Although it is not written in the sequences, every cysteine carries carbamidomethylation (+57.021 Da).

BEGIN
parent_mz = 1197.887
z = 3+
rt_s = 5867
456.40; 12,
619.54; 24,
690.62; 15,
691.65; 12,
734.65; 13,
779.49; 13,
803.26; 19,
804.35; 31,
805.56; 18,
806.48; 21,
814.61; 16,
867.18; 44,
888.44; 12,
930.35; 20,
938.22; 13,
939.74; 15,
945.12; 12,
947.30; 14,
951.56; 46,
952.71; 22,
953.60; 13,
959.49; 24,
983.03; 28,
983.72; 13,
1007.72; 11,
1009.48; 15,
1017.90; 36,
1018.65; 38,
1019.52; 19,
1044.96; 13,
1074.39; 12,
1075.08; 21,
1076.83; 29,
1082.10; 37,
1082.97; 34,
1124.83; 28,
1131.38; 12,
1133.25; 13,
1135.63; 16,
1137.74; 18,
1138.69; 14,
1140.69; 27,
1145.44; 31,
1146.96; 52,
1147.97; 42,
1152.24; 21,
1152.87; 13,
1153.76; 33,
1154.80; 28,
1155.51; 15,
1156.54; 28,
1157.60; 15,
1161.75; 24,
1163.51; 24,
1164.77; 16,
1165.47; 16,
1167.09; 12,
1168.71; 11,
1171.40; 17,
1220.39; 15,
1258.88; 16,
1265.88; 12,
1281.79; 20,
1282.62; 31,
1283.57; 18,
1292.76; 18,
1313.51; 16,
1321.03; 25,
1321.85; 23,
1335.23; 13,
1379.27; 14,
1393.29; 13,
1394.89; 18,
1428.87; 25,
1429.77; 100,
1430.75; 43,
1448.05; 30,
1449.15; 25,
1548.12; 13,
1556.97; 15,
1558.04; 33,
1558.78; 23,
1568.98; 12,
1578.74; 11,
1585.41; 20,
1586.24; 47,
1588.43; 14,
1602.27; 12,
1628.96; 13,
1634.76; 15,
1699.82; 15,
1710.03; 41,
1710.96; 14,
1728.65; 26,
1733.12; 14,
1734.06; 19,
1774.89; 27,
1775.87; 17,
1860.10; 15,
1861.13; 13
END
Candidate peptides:
1) HGLDNYRGYSLGNWVCAAKFESN(deam)FNTQATNR (prob. 0.85)
Elemental formula: C156H227N47O50S | Calculated monoisotopic mass: 3590.6386 Da | Backbone bonds with an ion: 13 of 30 | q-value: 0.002 | Source protein: Lysozyme C (LYZ, P00698) | Protein positions: 33-63 | Neutral mass: 3590.639 Da | Stretches of unproven order: H1-D4, N5-Y9, L11-V15, S22-N23, T26-R31
Interpreted peaks:
y12	1429.77
y8	951.56
b15 2+	867.18
y12 13C	1430.75
b19 2+	1082.10
b18 2+	1017.90
y13	1558.04
y10	1153.76
y7	804.35
y11	1282.62
b9	1076.83
y10 13C	1154.80
b10	1163.51
y8 13C	952.71
y27 2+	1585.41
y11 13C	1283.57
b24 2+	1394.89
y10-H2O or a10	1135.63
y22 2+ or b11-H2O	1258.88
y6	690.62
y16	1860.10
b21 2+	1220.39
b16 2+	947.30
b15	1733.12
b16-H2O 2+	938.22
y16 13C	1861.13
y14	1628.96

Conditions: Taxonomy: Gallus gallus. The study asks how the proteome of the hen egg vitelline membrane changes during 28 days of egg storage at 4 °C and at 20 °C. Membranes from freshly laid eggs and from stored eggs were pooled (six pools of four eggs per condition) and analysed by label-free GeLC-MS/MS in technical triplicate. Recorded for this sample: strain: Lohmann Tradition laying hens; material: egg vitelline membrane; time: 28 days storage; treatment: storage at 20 °C. Protease: trypsin. Analysis was carried out on LTQ Orbitrap Velos. Fragment masses are of low resolution, good to about 0.5 m/z.